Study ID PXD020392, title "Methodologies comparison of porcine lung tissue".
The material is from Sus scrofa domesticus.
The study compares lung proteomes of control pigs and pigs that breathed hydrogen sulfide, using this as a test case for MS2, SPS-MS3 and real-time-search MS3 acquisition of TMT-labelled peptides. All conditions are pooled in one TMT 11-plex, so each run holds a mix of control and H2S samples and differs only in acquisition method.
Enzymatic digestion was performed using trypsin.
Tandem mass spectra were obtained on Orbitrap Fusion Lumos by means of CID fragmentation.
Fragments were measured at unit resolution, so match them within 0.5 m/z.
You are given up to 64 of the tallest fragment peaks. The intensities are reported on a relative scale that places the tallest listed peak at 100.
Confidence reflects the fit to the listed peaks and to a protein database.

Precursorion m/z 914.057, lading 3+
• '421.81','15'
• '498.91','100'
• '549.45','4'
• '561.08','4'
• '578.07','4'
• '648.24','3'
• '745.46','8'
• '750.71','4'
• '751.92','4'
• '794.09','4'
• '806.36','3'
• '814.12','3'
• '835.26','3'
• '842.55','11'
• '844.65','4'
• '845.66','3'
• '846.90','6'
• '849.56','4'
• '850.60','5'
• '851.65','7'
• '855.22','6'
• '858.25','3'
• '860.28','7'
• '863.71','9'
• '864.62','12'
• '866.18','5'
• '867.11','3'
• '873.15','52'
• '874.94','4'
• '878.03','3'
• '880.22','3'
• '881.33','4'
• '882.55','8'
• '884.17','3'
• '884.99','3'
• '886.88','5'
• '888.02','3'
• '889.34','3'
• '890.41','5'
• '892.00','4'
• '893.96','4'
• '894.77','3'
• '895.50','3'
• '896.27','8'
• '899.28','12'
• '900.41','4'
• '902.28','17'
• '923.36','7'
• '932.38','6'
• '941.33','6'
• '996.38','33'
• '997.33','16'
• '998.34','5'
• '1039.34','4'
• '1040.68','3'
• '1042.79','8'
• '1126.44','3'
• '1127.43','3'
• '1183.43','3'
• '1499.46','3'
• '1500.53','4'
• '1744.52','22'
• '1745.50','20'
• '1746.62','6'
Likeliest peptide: [TMT6plex]-SSSSSSGDDSGGGSDSGTPGPPSGEEAR [99%]
Modified residues: a TMT 6/10/11-plex tag on the N-terminus | Calculated mass: 2739.1542 Da | Matched intensity: 60% | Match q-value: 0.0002
Interpreted peaks:
561.08: y5
648.24: y6
745.46: y7
421.81: y8++
899.28: y9
996.38: y10
498.91: y10++
1500.53: y16
1039.34: b9
1126.44: b10
1499.46: b15
1744.52: b18
873.15: b18++
881.33: y9-H2O
863.71: b18-H2O++
842.55: y8 or y19-H2O++
900.41: y9 iso1
997.33: y10 iso1
1745.50: b18 iso1